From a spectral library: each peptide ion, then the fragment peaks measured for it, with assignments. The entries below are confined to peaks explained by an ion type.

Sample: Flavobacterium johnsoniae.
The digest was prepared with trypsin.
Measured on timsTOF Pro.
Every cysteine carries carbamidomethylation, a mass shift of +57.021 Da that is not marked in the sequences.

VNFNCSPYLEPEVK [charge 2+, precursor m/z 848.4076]
1482.704|26 "y12"
1335.638|20 "y11"
1224.529|10 "b10"
1221.586|17 "y10"
1061.559|24 "y9"
974.519|71 "y8"
877.452|5 "y7"
839.907|10 "precursor-NH3++"
798.872|6 "y13++"
733.349|4 "y12-NH3++"
722.287|18 "b6"
714.403|18 "y6"
704.278|13 "b6-H2O"
694.298|7 "a6"
635.261|28 "b5"
618.238|8 "b5-NH3"
617.248|7 "b5-H2O"
611.285|6 "y10++"
601.317|47 "y5"
472.277|100 "y4"
361.185|5 "b3"
214.118|7 "b2"
Probability: 99%